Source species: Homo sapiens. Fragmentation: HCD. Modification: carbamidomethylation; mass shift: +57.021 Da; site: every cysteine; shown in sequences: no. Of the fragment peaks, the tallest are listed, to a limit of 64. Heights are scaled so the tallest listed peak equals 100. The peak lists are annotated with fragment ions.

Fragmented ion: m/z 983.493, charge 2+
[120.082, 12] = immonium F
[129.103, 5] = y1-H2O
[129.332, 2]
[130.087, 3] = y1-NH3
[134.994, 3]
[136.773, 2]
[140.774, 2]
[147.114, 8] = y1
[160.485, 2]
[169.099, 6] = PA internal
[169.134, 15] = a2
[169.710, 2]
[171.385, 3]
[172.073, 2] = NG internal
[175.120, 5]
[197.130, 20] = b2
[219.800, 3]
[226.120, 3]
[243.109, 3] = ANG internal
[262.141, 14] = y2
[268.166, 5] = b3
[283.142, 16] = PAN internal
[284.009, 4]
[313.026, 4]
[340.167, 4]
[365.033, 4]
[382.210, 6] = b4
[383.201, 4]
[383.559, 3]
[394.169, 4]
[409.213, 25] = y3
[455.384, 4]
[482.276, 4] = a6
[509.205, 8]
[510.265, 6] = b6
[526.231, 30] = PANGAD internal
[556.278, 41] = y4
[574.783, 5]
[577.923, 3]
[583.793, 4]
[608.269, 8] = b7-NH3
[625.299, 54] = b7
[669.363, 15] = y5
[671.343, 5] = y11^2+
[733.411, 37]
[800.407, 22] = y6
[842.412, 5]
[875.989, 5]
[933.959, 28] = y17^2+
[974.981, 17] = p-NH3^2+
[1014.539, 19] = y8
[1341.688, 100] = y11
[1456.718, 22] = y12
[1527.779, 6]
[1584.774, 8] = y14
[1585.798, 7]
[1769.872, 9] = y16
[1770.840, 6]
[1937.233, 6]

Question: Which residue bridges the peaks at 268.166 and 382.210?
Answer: The spacing comes out at 114.044. That corresponds to asparagine (N), residue mass 114.043.

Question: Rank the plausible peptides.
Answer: VPANGADPTETLMLFFDK
Match confidence: confident, 99%
Not ruled out: none close

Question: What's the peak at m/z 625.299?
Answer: That peak, m/z 625.299, is b7: the first 7 residues (VPANGAD), charge 1+.

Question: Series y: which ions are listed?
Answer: y1, y2, y3, y4, y5, y6, y8, y11, y12, y14, y16 and y17.

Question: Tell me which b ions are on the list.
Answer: b2, b3, b4, b6 and b7.